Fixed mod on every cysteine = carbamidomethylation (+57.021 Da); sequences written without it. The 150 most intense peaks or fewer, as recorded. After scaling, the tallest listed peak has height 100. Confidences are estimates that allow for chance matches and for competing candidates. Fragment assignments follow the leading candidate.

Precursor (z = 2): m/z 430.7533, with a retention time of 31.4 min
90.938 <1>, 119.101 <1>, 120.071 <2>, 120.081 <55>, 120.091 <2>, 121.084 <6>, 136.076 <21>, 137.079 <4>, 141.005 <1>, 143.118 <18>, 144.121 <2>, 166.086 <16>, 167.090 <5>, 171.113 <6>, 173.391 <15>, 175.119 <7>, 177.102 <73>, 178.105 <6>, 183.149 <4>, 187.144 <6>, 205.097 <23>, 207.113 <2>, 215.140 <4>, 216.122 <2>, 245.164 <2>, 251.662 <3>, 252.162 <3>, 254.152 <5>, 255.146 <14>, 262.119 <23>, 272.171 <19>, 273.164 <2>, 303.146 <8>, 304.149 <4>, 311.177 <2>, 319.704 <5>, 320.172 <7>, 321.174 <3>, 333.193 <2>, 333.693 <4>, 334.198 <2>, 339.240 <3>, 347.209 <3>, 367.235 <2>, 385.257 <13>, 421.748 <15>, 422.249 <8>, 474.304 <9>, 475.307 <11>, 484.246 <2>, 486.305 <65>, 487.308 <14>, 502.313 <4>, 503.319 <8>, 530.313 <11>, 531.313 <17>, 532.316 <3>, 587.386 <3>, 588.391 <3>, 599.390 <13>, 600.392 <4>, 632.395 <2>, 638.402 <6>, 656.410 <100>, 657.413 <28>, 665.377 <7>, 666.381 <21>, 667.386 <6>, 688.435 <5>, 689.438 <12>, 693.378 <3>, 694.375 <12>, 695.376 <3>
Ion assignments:
175.119: y1
272.171: y2
385.257: y3
486.305: y4
599.390: y5
656.410: y6
205.097: b2
262.119: b3
255.146: y2-NH3
638.402: y6-H2O
319.704: y6-H2O^2
177.102: a2
421.748: prec-H2O^2
143.118: internal GL-CO
171.113: internal GL
187.144: internal LT-CO
215.140: internal LT
120.081: immonium F
121.084: immonium F+i
144.121: internal GL-CO+i
178.105: a2+i
422.249: prec-H2O^2+i
487.308: y4+i
600.392: y5+i
657.413: y6+i
Candidate: GFGLTIPR [99%]
PTMs: none
Elemental formula: C40H65N11O10
Bond coverage: 6 of 7
From protein: Putative oxidoreductasec (FEAC_23660, A0A0D8FUF9)
Position in protein: 90-97
Protein's organism: Ferrimicrobium acidiphilum
Precursor neutral mass: 859.492 Da
Order not shown by the fragments: G1-F2

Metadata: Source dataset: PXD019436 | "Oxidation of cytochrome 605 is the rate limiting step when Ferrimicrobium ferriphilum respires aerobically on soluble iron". The sample comes from Ferrimicrobium acidiphilum DSM 19497. Experimental condition: run type: fraction series; strain: DSM 19497; material: cells; fraction: basic reverse phase fraction 11. The proteins had been digested by trypsin. MS instrument: Orbitrap Fusion | fragmentation: HCD.